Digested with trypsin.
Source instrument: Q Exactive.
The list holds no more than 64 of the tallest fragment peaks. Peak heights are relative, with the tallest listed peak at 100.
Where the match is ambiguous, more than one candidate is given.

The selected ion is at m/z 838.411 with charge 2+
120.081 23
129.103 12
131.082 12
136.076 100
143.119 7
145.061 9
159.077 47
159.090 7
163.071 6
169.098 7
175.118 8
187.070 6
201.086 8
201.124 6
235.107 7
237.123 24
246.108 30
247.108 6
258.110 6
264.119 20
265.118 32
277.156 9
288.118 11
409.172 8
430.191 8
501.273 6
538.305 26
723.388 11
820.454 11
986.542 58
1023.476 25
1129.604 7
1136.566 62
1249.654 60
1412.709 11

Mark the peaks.
131.082 is a2, 136.076 is imm(Y), 145.061 is y2-H2O, 159.077 is b2, 163.071 is y2, 187.070 is internal-GE, 201.086 is internal-EA, 237.123 is internal-YT-CO, 246.108 is y3-H2O, 247.108 is internal-YT-H2O, 258.110 is internal-GEA, 264.119 is y3, 265.118 is internal-YT, 277.156 is internal-IY, 288.118 is b3, 409.172 is y4-H2O, 430.191 is b5, 1023.476 is b10, 1136.566 is b11, 1249.654 is b12, 1412.709 is b13

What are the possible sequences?
TGEAAVELHDLIYTGS (0.99)

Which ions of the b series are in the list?
b2, b3, b5, b10, b11, b12 and b13.

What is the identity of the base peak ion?
It is imm(Y) at m/z 136.076: the immonium ion of tyrosine.

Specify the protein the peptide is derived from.
Periplasmic binding protein (Pden_4203, A1B9S3), residues 276 to 291.

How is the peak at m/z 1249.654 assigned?
What appears at m/z 1249.654 is b12, namely the first 12 residues (TGEAAVELHDLI), charge 1+.